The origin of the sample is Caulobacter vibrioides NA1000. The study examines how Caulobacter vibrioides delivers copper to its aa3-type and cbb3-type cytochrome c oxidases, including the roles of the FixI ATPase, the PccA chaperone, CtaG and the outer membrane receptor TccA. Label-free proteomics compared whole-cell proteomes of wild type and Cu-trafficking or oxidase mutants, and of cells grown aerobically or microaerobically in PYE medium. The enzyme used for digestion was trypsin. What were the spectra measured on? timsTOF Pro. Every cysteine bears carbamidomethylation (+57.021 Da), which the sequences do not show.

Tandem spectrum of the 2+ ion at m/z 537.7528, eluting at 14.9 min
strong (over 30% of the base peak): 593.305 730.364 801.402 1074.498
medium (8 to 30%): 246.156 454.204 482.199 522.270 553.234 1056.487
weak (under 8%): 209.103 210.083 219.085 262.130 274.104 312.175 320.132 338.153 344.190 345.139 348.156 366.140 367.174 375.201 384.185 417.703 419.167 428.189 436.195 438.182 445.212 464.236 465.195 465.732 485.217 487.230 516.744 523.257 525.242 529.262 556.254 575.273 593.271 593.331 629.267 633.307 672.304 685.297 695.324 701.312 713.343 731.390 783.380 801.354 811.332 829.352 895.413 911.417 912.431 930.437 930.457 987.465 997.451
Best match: SGEAHAFEAR
Confidence in the match: secure, 99%
Modifications: none; Calculated mass: 1073.4890 Da; Precursor mass error: +1.9 ppm; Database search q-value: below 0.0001; Protein: Glutamate synthase [NADPH] large chain (gltB, A0A0H3CDU5); Location: 813-822; Species: Caulobacter vibrioides
What each peak is: int. AH = 209.103, y2 = 246.156, b3 = 274.104, b4 = 345.139, int. AFE = 348.156, y3 = 375.201, a5 = 454.204, y8(2+) = 465.732, b5 = 482.199, int. HAFE = 485.217, y4 = 522.270, a6 = 525.242, b6 = 553.234, y5 = 593.305, y6-NH3 = 713.343, y6 = 730.364, y7-H2O = 783.380, a8 = 801.354, y7 = 801.402, b8-H2O = 811.332, b8 = 829.352, y8-H2O = 912.431, y8 = 930.437, y9 = 987.465, parent = 1074.498